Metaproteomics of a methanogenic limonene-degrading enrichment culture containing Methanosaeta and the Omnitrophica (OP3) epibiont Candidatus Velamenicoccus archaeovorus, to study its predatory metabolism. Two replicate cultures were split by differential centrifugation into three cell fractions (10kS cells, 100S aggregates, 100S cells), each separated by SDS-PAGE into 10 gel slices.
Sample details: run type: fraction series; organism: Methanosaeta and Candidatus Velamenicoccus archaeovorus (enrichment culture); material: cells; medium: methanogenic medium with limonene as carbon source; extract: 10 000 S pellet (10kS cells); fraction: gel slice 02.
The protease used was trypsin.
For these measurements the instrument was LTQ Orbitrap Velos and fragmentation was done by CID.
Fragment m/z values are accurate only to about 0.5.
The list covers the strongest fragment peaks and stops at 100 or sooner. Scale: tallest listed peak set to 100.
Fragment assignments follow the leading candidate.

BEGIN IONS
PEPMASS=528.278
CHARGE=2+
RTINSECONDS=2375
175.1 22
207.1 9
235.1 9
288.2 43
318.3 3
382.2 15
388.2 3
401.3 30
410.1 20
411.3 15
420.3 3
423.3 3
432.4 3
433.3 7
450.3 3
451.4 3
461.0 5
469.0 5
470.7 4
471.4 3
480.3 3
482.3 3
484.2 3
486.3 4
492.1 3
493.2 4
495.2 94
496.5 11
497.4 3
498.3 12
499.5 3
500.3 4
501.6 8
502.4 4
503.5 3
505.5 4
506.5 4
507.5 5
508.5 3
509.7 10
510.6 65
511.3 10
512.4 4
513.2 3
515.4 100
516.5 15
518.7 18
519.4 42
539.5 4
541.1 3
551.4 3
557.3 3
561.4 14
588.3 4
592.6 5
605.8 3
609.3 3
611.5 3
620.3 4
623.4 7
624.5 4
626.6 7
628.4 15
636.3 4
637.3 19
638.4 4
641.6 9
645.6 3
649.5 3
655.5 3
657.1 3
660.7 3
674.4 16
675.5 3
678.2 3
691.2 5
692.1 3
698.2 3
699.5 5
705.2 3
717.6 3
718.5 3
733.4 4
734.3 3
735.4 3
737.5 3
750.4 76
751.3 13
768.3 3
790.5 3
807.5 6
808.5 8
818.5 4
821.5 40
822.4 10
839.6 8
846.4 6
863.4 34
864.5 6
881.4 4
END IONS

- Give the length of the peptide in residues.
  The peptide has 9 residues.

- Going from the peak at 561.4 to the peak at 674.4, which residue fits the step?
  Gap 113.0: leucine or isoleucine (L/I), residue mass 113.1.

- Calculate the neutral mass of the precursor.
  The expression (m/z − 1.00728) × 2 evaluates to 1054.541 Da.

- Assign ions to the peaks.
  y4 (433.3); y5 +Q (561.4); y6 +L (674.4); y7 +F (821.5); b2 +SF (235.1); b3 +F (382.2); b4 +L (495.2); b5 +Q (623.4); b7 +QA (822.4); y3-NH3 (288.2); b6-H2O (733.4); a2 (207.1); prec-H2O++ (519.4); y6 13C (675.5)

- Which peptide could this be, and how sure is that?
  SFFLQQASK
Confidence: near certain, 98%

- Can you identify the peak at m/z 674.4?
  m/z 674.4 is y6: the last 6 residues (LQQASK), charge 1+.

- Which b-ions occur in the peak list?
  b2, b3, b4, b5 and b7.

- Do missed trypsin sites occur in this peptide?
  None were missed.